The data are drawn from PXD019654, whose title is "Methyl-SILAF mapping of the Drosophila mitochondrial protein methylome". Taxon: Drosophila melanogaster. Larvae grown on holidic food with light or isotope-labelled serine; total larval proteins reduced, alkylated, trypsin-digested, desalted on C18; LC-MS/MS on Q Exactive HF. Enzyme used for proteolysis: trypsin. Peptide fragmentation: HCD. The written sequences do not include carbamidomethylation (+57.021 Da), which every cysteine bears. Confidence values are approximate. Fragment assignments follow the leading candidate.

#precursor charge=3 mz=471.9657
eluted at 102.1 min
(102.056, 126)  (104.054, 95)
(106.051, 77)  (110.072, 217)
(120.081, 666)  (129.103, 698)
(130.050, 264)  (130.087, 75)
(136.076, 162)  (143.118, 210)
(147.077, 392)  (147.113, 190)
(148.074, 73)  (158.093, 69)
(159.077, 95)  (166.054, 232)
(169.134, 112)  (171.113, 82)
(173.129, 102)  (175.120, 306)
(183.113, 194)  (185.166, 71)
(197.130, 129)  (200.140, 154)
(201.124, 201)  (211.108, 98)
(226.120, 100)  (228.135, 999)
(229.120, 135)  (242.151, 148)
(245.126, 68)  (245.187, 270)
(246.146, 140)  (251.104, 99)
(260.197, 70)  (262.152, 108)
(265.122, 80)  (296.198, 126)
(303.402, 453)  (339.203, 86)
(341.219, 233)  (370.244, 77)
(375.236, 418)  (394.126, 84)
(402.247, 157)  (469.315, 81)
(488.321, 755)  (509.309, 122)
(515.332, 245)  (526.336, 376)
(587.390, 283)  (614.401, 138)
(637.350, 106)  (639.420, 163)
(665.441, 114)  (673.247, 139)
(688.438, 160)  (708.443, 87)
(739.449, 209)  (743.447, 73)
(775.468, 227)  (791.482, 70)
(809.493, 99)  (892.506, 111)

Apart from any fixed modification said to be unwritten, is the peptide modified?
Modifications to report: none.

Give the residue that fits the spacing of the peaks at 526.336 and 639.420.
Taking the difference yields 113.084, in agreement with leucine or isoleucine (L/I), residue mass 113.084.

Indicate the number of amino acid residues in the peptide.
The peptide has 14 residues.

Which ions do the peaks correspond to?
{"158.093": "y1-NH3", "175.120": "y1", "183.113": "b2-NH3", "200.140": "b2", "242.151": "int(AAV)", "245.126": "y2-NH3", "262.152": "y2", "341.219": "int(AAVV)", "370.244": "b4", "375.236": "y3", "469.315": "b5", "488.321": "y4", "509.309": "b6-NH3", "526.336": "b6", "587.390": "y5", "639.420": "b7", "688.438": "y6", "708.443": "b8-H2O", "775.468": "y7", "809.493": "b9-H2O"}

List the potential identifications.
KAAVVGISTVILSR
Reliability: very high
Competing matches: -

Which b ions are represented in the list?
b2, b4, b5, b6 and b7.